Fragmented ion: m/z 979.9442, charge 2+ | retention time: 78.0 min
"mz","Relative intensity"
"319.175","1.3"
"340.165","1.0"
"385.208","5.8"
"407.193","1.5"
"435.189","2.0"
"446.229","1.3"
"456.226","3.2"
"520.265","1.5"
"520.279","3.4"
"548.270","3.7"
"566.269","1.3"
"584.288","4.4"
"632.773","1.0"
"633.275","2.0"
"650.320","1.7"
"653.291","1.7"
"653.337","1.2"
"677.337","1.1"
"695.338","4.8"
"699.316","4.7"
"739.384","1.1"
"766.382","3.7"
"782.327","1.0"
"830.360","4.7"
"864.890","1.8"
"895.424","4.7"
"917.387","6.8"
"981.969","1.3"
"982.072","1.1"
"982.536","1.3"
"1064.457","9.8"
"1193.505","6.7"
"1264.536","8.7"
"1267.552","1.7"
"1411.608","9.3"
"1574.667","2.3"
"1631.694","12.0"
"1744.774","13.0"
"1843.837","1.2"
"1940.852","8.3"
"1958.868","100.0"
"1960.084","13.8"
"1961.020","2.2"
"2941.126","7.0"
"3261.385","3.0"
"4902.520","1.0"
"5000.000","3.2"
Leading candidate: DVIGYFAEFSMDQHGSR, probability 0.99
PTMs: none; Mass error: +5.6 ppm; Share of listed intensity explained: 78%; Cleavages seen: 14 of 16; Observed mass: 1957.874 Da; Residues the ladder does not order: G15-R17
Peaks accounted for: 319.175 (y3 +GSR), 456.226 (y4 +H), 584.288 (y5 +Q), 699.316 (y6 +D), 830.360 (y7 +M), 917.387 (y8 +S), 1064.457 (y9 +F), 1193.505 (y10 +E), 1264.536 (y11 +A), 632.773 (y11++), 1411.608 (y12 +F), 1574.667 (y13 +Y), 1631.694 (y14 +G), 1744.774 (y15 +I), 1843.837 (y16 +V), 385.208 (b4), 548.270 (b5 +Y), 695.338 (b6 +F), 766.382 (b7 +A), 895.424 (b8 +E), 677.337 (b6-H2O), 520.279 (a5), 1958.868 (precursor), 435.189 (internal-AEFS)

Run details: The sample originates from Adineta vaga. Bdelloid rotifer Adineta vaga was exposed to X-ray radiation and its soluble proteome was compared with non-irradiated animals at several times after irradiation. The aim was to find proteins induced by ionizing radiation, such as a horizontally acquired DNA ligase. Experimental condition: material: whole animal soluble protein extract. Proteolysis: trypsin. The peptides were measured on timsTOF Pro.